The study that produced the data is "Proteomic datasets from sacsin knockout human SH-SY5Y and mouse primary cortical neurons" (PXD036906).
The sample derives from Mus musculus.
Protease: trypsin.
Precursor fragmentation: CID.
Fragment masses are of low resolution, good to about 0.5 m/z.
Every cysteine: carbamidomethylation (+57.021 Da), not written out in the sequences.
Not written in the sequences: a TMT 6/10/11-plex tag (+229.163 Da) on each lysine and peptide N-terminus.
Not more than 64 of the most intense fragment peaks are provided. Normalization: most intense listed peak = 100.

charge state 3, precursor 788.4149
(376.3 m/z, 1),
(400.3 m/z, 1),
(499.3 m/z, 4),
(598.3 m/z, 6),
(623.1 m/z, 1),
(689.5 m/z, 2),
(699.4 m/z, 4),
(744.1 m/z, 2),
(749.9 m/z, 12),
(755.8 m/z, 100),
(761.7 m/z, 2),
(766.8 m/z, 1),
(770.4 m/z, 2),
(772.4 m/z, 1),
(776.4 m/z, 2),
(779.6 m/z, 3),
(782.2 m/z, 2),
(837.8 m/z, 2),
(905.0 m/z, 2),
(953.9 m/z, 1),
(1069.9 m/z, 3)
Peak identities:
prec-H3PO4+++ 755.8
y4 689.5
Sequence: RAPS[Phospho]VANIGSHCDLSLK (70%); alternatively RAPSVANIGS[Phospho]HCDLSLK (20%)
Localization is not certain.
Protein: Filamin-A (Flna, Q8BTM8) | Location: 2149-2165 | Organism: Mus musculus